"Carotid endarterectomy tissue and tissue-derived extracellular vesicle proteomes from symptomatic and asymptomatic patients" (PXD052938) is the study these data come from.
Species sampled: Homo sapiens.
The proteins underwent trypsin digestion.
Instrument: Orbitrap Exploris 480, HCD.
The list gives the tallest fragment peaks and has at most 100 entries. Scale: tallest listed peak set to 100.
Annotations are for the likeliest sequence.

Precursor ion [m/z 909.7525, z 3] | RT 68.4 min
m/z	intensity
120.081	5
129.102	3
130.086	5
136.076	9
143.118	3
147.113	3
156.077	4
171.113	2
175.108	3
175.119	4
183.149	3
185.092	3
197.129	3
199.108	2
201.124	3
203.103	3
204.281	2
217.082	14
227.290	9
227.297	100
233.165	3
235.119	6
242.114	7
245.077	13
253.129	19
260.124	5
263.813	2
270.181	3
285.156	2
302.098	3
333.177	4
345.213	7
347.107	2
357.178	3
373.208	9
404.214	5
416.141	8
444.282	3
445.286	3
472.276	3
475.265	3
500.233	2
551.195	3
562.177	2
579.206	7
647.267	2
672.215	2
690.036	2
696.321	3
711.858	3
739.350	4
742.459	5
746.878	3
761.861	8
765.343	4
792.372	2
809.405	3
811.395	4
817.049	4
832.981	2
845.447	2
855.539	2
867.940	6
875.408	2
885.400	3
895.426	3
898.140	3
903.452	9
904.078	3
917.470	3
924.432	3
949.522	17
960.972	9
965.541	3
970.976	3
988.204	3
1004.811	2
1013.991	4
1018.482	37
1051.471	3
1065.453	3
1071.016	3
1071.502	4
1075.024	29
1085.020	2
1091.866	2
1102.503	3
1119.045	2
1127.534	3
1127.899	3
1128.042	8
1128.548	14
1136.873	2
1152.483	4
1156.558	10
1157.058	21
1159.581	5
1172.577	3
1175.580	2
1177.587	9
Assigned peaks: [(129.102, "y(1)-H2O"), (130.086, "y(1)-NH3"), (136.076, "imm(Y)"), (147.113, "y(1)"), (217.082, "a(2)"), (245.077, "b(2)"), (302.098, "b(3)"), (333.177, "y(3)"), (357.178, "internal-QDL"), (404.214, "y(4)"), (416.141, "b(4)"), (562.177, "b(5)-NH3"), (579.206, "b(5)"), (696.321, "y(6)"), (761.861, "y(13)++"), (792.372, "y(7)-NH3"), (809.405, "y(7)"), (811.395, "y(14)++"), (867.940, "y(15)++"), (903.452, "y(16)++"), (904.078, "parent-NH3+++"), (924.432, "y(8)"), (960.972, "y(17)++"), (1018.482, "y(18)++"), (1075.024, "y(19)++"), (1156.558, "y(20)++"), (1157.058, "y(20)++ isotope")]
Possible peptides:
* DEGNYLDDALVRQDAQDLYEAGEK | near certain, 99%
Mods: none
Monoisotopic mass: 2726.2307 Da
Error: +1.8 ppm
Explained intensity: 37%
Bond coverage: 16 of 23
Protein: Annexin A4 (ANXA4, P09525)
Order not shown by the fragments: D1-E2, R12-Q16, Y19-E20, G22-E23